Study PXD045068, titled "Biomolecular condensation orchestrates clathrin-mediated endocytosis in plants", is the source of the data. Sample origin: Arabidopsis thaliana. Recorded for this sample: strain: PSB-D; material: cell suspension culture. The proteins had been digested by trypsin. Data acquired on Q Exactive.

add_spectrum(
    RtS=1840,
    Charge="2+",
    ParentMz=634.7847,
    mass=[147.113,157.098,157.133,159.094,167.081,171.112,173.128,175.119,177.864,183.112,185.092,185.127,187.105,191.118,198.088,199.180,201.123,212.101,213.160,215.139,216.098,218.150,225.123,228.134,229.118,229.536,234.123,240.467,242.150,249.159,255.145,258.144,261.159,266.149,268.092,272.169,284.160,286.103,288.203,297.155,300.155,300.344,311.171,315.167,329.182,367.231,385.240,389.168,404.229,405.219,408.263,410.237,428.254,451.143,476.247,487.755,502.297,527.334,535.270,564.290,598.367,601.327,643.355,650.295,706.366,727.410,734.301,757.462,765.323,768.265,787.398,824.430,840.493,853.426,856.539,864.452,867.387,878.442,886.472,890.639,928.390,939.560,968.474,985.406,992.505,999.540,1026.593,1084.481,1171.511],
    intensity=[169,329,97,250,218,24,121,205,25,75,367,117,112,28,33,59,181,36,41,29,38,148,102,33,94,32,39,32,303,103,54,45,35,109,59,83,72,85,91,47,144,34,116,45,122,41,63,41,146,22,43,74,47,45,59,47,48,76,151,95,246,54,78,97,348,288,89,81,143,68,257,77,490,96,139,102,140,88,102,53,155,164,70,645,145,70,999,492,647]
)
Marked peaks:
y(1): 147.11
a(2): 157.10
immonium W: 159.09
b(2)-H2O: 167.08
b(2): 185.09
y(2)-NH3: 201.12
y(2): 218.15
b(3)-H2O: 266.15
b(3): 284.16
y(3): 404.23
GYDD internal: 451.14
y(4): 535.27
y(5): 650.30
b(7): 734.30
y(6): 765.32
y(7): 928.39
y(8): 985.41
y(9): 1084.48
y(10): 1171.51
Proposed sequence: PSVGYDDMWAK
How sure: high, 99%
Elemental formula: C57H81N13O18S | Calculated mass: 1267.5543 Da | Error: +0.4 ppm | Intensity explained: 37% | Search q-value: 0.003 | Measured neutral mass: 1267.555 Da | Order not shown by the fragments: none